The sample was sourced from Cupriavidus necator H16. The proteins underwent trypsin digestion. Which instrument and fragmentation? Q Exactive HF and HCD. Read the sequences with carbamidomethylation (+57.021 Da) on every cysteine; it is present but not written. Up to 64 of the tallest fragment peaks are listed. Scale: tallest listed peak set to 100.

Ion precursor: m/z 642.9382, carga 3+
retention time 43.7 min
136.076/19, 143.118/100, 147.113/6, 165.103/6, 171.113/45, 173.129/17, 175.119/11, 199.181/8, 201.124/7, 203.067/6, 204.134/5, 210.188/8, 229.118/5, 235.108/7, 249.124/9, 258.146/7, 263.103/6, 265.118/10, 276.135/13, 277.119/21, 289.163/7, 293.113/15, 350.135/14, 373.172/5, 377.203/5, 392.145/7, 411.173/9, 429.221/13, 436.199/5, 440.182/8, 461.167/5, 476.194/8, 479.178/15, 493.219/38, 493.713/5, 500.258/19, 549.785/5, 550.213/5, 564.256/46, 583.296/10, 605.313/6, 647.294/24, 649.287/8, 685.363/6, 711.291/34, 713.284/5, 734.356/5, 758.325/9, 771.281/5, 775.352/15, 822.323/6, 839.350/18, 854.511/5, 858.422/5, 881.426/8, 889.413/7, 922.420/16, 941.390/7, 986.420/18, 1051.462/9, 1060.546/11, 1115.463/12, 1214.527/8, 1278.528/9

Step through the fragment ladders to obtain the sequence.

Precursor record: m/z 642.9382 | charge 3+ | neutral mass 1925.793 Da.

From a start of water plus a proton (19.018), the y ions read from the C-terminal end:
y1 175.119: +156.101 = R
y2 289.163: +114.044 = N
y3 436.199: +147.036 = M(+15.99)
y4 493.219: +57.020 = G
y5 564.256: +71.037 = A
y6 711.291: +147.035 = M(+15.99)
y7 839.350: +128.059 = Q
y8 986.420: +147.070 = F
y9 1115.463: +129.043 = E
y10 1278.528: +163.065 = Y
Delta (MH+ - last y): 648.27 = a gap that this step does not resolve

b-ion ladder, read starting at the N-terminus, from a single proton (1.007):
b2 171.113: +170.106 = a gap (could be A + V, or G + L/I, in either order)
b3 258.146: +87.033 = S
b4 373.172: +115.026 = D
b6 649.287: +276.115 = a gap (could be E + F, in either order)
b8 941.390: +292.103 = a gap (could be E + Y, in either order)

These steps get as far as {170.106}SD{276.115}YEFQM[Oxidation]AGM[Oxidation]NR, leaving the gaps open.

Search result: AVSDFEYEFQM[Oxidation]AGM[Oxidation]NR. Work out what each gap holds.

AV weighs 170.106, for the gap of 170.106.
FE weighs 276.111, for the gap of 276.115.
Peptide mass: 1925.792 Da (calculated).

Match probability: 99%
Peak annotations: a2 143.118, y5 564.256, b2 171.113, y4 493.219, y6 711.291, y6-CH4SO 647.294, FE internal 277.119, imm Y 136.076, y5-CH4SO 500.258, y8 986.420, y7 839.350, y8-CH4SO 922.420, y7-CH4SO 775.352, SDFE internal 479.178, EY internal 293.113, SDF internal 350.135, y4-CH4SO 429.221, FQ internal 276.135, y9 1115.463, y1 175.119, EY-CO internal 265.118, y9-CH4SO 1051.462, FE-CO internal 249.124, y10 1278.528, y10-CH4SO 1214.527, b6 649.287, y4-NH3 476.194, FEY internal 440.182, DFE internal 392.145, b8 941.390, y2 289.163, b3 258.146, DF-CO internal 235.108, DF internal 263.103, y7-NH3 822.323, SD internal 203.067, y3 436.199, b4 373.172, y8^2 493.713